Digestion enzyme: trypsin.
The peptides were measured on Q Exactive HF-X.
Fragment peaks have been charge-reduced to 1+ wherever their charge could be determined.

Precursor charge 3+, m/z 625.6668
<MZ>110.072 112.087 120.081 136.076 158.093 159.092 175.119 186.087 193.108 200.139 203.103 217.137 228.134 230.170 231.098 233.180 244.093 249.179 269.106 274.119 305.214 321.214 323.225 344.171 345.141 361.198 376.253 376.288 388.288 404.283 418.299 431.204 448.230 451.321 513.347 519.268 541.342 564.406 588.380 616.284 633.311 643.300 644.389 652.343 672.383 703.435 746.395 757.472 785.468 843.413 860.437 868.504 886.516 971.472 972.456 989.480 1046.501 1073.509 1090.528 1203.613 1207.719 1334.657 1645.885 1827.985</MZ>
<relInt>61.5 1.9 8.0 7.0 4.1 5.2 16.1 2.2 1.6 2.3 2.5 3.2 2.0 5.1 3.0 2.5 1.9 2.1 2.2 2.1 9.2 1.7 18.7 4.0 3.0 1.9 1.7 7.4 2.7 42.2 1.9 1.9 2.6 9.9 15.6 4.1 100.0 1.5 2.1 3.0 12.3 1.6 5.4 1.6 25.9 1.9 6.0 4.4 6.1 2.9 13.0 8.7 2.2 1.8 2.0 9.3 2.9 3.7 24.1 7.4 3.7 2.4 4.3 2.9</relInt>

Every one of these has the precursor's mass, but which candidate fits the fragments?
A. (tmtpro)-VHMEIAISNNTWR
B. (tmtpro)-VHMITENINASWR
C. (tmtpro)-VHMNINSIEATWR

Answer B: (tmtpro)-VHMITENINASWR.

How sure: high
Annotated peaks: 110.072 = Imm-H | 112.087 = Imm-R-NH3 | 158.093 = y1-NH3 | 159.092 = Imm-W | 175.119 = y1 | 186.087 = int NA | 200.139 = int NI-CO | 203.103 = int TE-CO | 228.134 = int NI | 231.098 = int TE | 244.093 = int EN | 269.106 = int HM | 274.119 = int SW | 305.214 = whole tag | 344.171 = y2-NH3 | 345.141 = int TEN | 361.198 = y2 | 376.288 = a1 | 404.283 = b1 | 431.204 = y3-NH3 | 448.230 = y3 | 513.347 = a2 | 519.268 = y4 | 541.342 = b2 | 616.284 = y5-NH3 | 633.311 = y5 | 644.389 = a3 | 672.383 = b3 | 746.395 = y6 | 757.472 = a4 | 785.468 = b4 | 843.413 = y7-NH3 | 860.437 = y7 | 868.504 = b5-H2O | 886.516 = b5 | 971.472 = y8-H2O | 972.456 = y8-NH3 | 989.480 = y8 | 1073.509 = y9-NH3 | 1090.528 = y9 | 1203.613 = y10 | 1334.657 = y11